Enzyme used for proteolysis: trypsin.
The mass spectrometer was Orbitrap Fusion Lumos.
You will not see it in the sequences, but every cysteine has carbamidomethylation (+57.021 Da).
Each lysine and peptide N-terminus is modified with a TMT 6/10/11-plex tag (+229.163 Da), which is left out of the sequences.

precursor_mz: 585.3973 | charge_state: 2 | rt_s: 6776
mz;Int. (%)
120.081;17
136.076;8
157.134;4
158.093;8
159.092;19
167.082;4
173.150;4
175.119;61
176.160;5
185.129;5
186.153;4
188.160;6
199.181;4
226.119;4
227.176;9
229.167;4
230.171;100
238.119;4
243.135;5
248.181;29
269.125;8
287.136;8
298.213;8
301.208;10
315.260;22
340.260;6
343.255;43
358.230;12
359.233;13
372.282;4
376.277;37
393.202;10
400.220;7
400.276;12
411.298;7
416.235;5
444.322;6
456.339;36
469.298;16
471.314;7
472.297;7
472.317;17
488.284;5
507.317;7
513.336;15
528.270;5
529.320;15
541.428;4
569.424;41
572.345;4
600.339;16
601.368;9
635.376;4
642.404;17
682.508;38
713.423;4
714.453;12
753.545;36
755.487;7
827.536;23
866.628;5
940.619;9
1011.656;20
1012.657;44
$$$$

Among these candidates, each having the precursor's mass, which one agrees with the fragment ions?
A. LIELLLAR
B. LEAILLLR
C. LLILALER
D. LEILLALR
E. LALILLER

C. The counts of b and y ions that match are 6 for A, 4 for B, 11 for C, 5 for D and 5 for E.

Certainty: 98%
Annotation: 158.093 [y1-17], 175.119 [y1], 230.171 [cleaved tag], 287.136 [y2-17], 298.213 [internal ILA], 315.260 [a1], 340.260 [internal LIL], 343.255 [b1], 400.220 [y3-17], 411.298 [internal LILA], 456.339 [b2], 488.284 [y4], 541.428 [a3], 569.424 [b3], 601.368 [y5], 682.508 [b4], 714.453 [y6], 753.545 [b5], 827.536 [y7], 866.628 [b6]